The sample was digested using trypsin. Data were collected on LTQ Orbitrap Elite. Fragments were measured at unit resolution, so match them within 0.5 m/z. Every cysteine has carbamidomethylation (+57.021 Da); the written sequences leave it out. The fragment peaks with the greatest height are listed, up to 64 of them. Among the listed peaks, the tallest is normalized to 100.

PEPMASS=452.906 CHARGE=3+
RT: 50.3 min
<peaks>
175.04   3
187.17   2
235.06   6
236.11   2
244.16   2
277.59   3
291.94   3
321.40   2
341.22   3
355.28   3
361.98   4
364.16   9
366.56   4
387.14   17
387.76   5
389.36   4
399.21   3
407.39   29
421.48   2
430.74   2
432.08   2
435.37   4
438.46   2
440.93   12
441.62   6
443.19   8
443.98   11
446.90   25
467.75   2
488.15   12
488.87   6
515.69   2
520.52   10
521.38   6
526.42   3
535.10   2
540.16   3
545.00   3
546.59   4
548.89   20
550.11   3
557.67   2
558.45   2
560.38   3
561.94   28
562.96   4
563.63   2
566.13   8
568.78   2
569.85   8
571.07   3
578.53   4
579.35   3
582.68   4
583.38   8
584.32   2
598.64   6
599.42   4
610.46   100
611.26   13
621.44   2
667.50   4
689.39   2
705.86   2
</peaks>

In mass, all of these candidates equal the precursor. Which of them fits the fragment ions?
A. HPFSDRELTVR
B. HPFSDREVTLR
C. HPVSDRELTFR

Final answer: B, HPFSDREVTLR. Count of matched b and y ions: 8 for A, 10 for B and 6 for C.

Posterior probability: 99%
Peaks accounted for:
175.04: y1
364.16: b3-H2O
387.14: y6++
407.39: y10+++
446.90: p-H2O+++
488.15: y4 or y8++
561.94: y9++
610.46: y10++